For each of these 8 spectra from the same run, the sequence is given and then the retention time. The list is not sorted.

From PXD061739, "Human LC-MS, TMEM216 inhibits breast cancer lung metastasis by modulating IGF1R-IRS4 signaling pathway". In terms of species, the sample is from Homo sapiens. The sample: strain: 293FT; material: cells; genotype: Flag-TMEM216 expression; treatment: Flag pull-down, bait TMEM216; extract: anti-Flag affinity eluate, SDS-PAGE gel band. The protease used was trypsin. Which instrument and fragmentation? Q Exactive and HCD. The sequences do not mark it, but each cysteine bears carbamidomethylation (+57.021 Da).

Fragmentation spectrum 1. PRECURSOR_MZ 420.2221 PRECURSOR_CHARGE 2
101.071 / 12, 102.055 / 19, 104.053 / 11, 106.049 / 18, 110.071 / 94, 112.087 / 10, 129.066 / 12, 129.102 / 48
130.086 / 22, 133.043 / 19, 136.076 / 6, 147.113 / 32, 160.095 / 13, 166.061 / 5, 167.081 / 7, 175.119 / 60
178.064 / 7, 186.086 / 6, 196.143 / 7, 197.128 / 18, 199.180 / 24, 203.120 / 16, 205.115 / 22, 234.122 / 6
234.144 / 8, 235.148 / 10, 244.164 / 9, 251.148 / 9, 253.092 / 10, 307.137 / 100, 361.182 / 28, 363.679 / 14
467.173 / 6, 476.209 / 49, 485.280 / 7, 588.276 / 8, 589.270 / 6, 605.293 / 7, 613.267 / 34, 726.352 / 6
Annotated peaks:
- 175.119: y1+ +R
- 361.182: y3+ +AD
- 476.209: y4+ +D
- 613.267: y5+ +H
- 307.137: y5++
- 726.352: y6+ +L
- 363.679: y6++
- 199.180: a2+
- 251.148: int. LH
- 253.092: int. HD
- 110.071: imm(H)
- 112.087: imm(R-NH3)
First choice: ILHDADR (prob. 0.98)
Retention time: 7.6 min

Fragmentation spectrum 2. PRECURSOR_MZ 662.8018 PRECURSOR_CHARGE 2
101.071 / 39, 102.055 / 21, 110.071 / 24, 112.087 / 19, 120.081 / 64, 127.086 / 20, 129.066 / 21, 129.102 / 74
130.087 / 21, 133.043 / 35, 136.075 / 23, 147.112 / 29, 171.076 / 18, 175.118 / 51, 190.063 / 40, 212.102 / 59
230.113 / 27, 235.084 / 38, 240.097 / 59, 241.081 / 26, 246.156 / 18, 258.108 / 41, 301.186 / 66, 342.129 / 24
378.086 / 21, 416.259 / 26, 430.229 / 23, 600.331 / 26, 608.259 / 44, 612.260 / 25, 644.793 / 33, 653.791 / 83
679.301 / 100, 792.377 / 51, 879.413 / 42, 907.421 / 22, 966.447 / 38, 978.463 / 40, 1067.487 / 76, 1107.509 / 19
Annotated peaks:
- 175.118: y1+ +R
- 608.259: y4+ +CCL
- 679.301: y5+ +A
- 792.377: y6+ +L
- 879.413: y7+ +S
- 966.447: y8+ +S
- 1067.487: y9+ +T
- 258.108: b2+ +QE
- 240.097: b2-H2O+
- 241.081: b2-NH3+
- 342.129: b3-NH3+
- 101.071: a1+
- 230.113: a2+
- 653.791: precursor-H2O++
- 102.055: imm(E)
- 112.087: imm(R-NH3)
- 133.043: imm(C(cam))
First choice: QETSSLACCLR (prob. 0.99)
Retention time: 25.6 min

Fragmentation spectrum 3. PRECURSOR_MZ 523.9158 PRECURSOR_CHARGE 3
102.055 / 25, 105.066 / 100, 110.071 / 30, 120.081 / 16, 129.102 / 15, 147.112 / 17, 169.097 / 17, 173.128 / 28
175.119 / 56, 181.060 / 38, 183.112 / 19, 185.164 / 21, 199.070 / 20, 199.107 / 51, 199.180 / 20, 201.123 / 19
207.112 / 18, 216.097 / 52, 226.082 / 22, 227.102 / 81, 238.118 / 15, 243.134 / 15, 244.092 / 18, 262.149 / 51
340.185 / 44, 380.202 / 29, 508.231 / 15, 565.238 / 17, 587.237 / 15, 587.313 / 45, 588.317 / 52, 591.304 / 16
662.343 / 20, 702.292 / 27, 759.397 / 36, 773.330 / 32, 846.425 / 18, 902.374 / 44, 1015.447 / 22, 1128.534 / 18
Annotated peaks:
- 175.119: y1+ +R
- 565.238: y4+ +TCE
- 702.292: y5+ +H
- 773.330: y6+ +A
- 902.374: y7+ +E
- 1015.447: y8+ +I
- 508.231: y8++
- 1128.534: y9+ +L
- 216.097: b2+ +SQ
- 199.070: b2-NH3+
- 340.185: int. PEL
- 102.055: imm(E)
- 110.071: imm(H)
First choice: SQPELIEAHTCER (prob. 0.99)
Retention time: 20.3 min

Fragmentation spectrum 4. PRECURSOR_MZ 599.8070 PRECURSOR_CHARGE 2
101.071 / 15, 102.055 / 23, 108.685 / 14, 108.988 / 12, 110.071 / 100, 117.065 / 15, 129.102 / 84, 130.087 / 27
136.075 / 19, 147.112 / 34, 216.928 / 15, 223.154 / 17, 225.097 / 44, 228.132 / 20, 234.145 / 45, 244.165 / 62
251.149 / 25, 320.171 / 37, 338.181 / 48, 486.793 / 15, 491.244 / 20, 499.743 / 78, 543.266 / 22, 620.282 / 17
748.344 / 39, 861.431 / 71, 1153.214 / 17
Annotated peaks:
- 147.112: y1+ +K
- 234.145: y2+ +S
- 491.244: y4+ +EQ
- 620.282: y5+ +E
- 748.344: y6+ +Q
- 861.431: y7+ +L
- 499.743: y8++ +H
- 543.266: y9++ +S
- 338.181: b3+ +ISH
- 129.102: y1-H2O+
- 130.087: y1-NH3+
- 320.171: b3-H2O+
- 223.154: int. HL-CO
- 225.097: int. SH
- 251.149: int. HL
- 101.071: imm(Q)
- 102.055: imm(E)
- 110.071: imm(H)
First choice: ISHLQEEQSK (prob. 0.99)
Retention time: 8.0 min

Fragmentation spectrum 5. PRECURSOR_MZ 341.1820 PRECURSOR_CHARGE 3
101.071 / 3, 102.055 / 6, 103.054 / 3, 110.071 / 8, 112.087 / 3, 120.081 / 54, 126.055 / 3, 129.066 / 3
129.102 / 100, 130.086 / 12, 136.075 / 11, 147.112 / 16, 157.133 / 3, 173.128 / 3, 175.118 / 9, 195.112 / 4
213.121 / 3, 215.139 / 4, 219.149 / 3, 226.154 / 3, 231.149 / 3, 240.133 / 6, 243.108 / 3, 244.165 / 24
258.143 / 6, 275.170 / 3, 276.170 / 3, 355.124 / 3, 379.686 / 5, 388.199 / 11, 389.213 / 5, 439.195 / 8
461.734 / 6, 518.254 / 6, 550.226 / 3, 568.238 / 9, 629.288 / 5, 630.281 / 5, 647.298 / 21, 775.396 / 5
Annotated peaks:
- 147.112: y1+ +K
- 275.170: y2+ +Q
- 389.213: y3+ +N
- 195.112: y3++
- 518.254: y4+ +E
- 647.298: y5+ +E
- 775.396: y6+ +K
- 388.199: y6++
- 461.734: y7++ +F
- 129.102: y1-H2O+
- 130.086: y1-NH3+
- 258.143: y2-NH3+
- 629.288: y5-H2O+
- 379.686: y6-NH3++
- 219.149: a2+
- 243.108: int. NQ
- 276.170: int. FK
- 101.071: imm(Q)
- 102.055: imm(E)
- 120.081: imm(F)
First choice: VFKEENQK (prob. 0.99)
Retention time: 7.3 min

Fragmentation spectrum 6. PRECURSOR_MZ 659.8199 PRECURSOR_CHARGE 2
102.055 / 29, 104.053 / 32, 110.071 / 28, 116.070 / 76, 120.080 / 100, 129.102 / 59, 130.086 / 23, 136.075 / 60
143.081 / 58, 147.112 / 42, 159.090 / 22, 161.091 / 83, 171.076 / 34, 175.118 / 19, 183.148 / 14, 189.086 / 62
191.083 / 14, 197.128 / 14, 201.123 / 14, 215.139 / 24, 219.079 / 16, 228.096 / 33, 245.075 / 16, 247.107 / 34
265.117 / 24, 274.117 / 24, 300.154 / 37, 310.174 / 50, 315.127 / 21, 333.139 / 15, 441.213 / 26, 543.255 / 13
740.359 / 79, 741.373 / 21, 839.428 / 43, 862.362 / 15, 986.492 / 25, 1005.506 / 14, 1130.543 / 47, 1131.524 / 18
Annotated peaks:
- 147.112: y1+ +K
- 310.174: y2+ +Y
- 441.213: y3+ +M
- 740.359: y6+ +GEL
- 839.428: y7+ +V
- 986.492: y8+ +F
- 1130.543: y10+ +GS
- 189.086: b2+ +ST
- 333.139: b4+ +GS
- 129.102: y1-H2O+
- 130.086: y1-NH3+
- 171.076: b2-H2O+
- 228.096: b3-H2O+
- 315.127: b4-H2O+
- 161.091: a2+
- 300.154: int. GEL
- 102.055: imm(E)
- 104.053: imm(M)
- 120.080: imm(F)
- 136.075: imm(Y)
First choice: STGSFVGELMYK (prob. 0.99)
Retention time: 41.9 min

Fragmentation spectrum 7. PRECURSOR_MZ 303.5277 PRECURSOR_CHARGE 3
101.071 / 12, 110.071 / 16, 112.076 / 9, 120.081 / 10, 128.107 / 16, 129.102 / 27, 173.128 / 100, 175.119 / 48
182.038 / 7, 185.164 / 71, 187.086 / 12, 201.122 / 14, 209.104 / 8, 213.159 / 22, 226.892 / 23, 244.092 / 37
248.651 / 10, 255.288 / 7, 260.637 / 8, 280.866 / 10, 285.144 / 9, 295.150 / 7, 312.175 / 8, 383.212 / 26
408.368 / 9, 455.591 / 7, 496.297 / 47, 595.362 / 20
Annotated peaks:
- 175.119: y1+ +R
- 312.175: y2+ +H
- 383.212: y3+ +A
- 496.297: y4+ +I
- 248.651: y4++
- 595.362: y5+ +V
- 201.122: b2+ +TV
- 295.150: y2-NH3+
- 173.128: a2+
- 185.164: int. VL-CO
- 213.159: int. VL
- 110.071: imm(H)
First choice: TVLVIAHR (prob. 0.99)
Retention time: 19.3 min

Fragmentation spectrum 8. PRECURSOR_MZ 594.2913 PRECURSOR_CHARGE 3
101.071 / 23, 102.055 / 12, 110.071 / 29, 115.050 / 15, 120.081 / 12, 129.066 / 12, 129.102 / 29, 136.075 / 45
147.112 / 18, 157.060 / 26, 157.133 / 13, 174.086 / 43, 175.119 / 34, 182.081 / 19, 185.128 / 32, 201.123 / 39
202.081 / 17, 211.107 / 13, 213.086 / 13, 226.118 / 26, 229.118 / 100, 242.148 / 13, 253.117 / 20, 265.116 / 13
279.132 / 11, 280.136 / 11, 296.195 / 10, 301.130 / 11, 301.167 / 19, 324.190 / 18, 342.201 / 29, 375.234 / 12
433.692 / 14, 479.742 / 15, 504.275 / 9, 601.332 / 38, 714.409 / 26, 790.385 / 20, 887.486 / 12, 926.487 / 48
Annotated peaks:
- 175.119: y1+ +R
- 375.234: y3+ +IS
- 504.275: y4+ +E
- 601.332: y5+ +P
- 301.167: y5++
- 714.409: y6+ +L
- 926.487: y8+ +PD
- 790.385: y13++
- 202.081: b2+ +NS
- 174.086: a2+
- 101.071: imm(Q)
- 102.055: imm(E)
- 110.071: imm(H)
- 136.075: imm(Y)
First choice: NSPQYHQPDLPEISR (prob. 0.99)
Retention time: 28.5 min